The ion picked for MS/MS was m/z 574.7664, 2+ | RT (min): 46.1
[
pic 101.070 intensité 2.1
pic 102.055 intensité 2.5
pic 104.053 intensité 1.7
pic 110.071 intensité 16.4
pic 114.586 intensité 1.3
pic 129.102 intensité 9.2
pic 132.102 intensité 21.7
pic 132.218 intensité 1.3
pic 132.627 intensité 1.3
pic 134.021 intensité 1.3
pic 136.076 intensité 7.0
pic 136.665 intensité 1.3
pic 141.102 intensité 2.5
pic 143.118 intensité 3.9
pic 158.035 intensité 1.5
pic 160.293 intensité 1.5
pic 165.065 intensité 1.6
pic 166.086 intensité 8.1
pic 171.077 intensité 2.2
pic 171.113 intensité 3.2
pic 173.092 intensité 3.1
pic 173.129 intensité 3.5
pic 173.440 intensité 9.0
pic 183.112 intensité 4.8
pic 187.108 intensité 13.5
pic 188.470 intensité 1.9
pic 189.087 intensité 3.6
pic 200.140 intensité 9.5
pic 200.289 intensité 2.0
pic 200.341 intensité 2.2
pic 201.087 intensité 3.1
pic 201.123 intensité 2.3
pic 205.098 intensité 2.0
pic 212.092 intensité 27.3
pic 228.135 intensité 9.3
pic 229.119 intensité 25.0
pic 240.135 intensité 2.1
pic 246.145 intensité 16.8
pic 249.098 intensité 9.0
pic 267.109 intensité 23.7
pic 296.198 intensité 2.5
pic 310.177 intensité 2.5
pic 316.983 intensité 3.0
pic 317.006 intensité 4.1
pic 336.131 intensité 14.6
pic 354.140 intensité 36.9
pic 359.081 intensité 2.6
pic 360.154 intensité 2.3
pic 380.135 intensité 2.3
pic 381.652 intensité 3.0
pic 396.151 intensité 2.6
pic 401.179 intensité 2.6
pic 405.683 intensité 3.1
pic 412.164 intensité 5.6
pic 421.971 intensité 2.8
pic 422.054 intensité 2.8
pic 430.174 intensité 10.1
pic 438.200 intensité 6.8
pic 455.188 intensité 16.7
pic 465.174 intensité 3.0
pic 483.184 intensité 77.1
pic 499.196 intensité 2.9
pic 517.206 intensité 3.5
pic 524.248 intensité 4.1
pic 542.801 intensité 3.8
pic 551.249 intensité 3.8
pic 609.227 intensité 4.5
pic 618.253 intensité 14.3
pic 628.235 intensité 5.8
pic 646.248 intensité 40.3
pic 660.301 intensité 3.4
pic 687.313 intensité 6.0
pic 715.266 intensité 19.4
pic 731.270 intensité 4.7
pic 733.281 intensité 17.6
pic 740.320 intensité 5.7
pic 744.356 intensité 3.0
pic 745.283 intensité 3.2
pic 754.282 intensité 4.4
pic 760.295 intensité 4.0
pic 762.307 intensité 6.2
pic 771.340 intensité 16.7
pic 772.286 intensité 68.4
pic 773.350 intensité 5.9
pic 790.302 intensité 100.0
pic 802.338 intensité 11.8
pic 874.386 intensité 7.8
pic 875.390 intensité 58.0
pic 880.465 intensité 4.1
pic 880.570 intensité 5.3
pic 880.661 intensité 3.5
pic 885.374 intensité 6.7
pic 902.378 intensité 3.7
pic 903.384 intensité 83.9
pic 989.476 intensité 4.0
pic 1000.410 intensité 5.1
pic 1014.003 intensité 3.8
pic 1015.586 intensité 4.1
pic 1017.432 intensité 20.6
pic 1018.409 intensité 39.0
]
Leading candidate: SEHEYSGLNI 99%
PTMs: none
Formula: C49H73N13O19
Calculated mass: 1147.5146 Da
Mass error: +3.2 ppm
Intensity explained: 70%
From protein: UBX domain-containing protein 2B (UBXN2B, Q14CS0)
Position in protein: 67-76
Observed mass: 1147.518 Da
Residues whose order the peaks leave open: S1-H3
Peaks accounted for:
Imm-E 102.06
Imm-H 110.07
y1 132.10
Imm-Y 136.08
int(GL-CO) 143.12
int(GL) 171.11
a2 189.09
y2-H2O 228.14
y2-NH3 229.12
y2 246.15
int(EH-H2O) 249.10
int(EH) 267.11
b3-H2O 336.13
b3 354.14
int(EHE) 396.15
int(HEY-H2O) 412.16
int(HEY) 430.17
a4 455.19
b4-H2O 465.17
b4 483.18
int(HEYS) 517.21
a5 618.25
b5-H2O 628.24
b5 646.25
b6-H2O 715.27
b6 733.28
a7 762.31
b7-H2O 772.29
b7 790.30
a8 875.39
b8-H2O 885.37
b8 903.38
b9-NH3 1000.41
b9 1017.43

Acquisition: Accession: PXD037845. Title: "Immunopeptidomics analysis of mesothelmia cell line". Organism of origin: Homo sapiens. Sample preparation did not include digestion with a protease. MS/MS acquired on Orbitrap Fusion.